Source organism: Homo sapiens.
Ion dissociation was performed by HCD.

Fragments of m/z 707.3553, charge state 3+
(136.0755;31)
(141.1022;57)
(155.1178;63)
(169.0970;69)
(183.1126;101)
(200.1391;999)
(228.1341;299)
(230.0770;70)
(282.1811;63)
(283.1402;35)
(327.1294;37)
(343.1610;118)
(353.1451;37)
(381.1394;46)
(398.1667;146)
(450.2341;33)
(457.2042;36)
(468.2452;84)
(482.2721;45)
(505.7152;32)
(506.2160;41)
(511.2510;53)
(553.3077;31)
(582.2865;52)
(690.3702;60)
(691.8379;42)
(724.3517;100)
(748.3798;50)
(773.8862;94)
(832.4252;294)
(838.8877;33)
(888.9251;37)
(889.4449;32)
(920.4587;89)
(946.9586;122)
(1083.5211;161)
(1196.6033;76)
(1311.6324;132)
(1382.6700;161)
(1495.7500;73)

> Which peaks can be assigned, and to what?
{"y4": 482.2721, "y5": 553.3077, "y6": 690.3702, "y8": 920.4587, "y9": 1083.5211, "y10": 1196.6033, "y11": 1311.6324, "y12": 1382.6700, "y12++": 691.8379, "y13": 1495.7500, "y13++": 748.3798, "y15++": 832.4252, "y16++": 889.4449, "y17++": 946.9586, "b2": 228.1341, "b3": 343.1610, "b4": 457.2042, "a2": 200.1391, "internal PA-CO": 141.1022, "internal PA": 169.0970, "internal DN": 230.0770, "internal PAL": 282.1811, "internal NPA": 283.1402, "internal DNP": 327.1294, "internal DNPA": 398.1667, "internal PALAD": 468.2452, "Imm-Y": 136.0755}

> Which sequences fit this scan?
NIDNPALADIYTEHAHQVV - 0.99

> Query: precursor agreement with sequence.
+5.0 ppm, based on a calculated m/z of 707.3518.

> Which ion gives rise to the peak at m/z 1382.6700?
m/z: 1382.6700 | Ion: y12 | Description: the last 12 residues (ADIYTEHAHQVV), charge 1+